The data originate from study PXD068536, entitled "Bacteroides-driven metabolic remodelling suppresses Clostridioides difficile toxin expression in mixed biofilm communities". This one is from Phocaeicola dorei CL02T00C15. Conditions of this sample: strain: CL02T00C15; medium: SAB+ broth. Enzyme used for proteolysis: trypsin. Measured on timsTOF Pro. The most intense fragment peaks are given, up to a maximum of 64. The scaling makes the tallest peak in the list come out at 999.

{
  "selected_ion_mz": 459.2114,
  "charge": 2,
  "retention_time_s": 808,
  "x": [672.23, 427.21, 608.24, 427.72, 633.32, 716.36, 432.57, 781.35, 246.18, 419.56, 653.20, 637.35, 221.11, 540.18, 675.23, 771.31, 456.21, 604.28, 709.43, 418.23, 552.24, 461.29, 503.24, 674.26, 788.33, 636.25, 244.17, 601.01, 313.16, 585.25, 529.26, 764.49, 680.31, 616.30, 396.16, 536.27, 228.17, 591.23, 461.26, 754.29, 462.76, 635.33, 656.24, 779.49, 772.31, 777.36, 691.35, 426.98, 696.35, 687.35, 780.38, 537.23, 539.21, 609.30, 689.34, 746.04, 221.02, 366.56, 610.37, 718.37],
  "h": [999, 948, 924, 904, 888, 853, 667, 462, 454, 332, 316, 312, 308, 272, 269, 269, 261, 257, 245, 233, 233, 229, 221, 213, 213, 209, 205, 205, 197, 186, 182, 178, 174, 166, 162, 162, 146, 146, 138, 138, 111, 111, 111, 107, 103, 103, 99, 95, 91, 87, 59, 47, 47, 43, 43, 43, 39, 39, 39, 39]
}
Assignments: 246.18 y2 | 418.23 y4 | 427.21 precursor-CH4SO(2+) | 529.26 y5-NH3 | 539.21 b5-H2O | 540.18 b5-NH3 | 608.24 b6-CH4SO | 633.32 y6 | 672.23 b6 | 771.31 b7
Suggested sequence: HM[+15.9949]SQGDVK (95%)
Modified residues: oxidation on M2
Precursor error: +1.1 ppm
Cleavages seen: 4 of 7
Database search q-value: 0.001
Measured neutral mass: 916.408 Da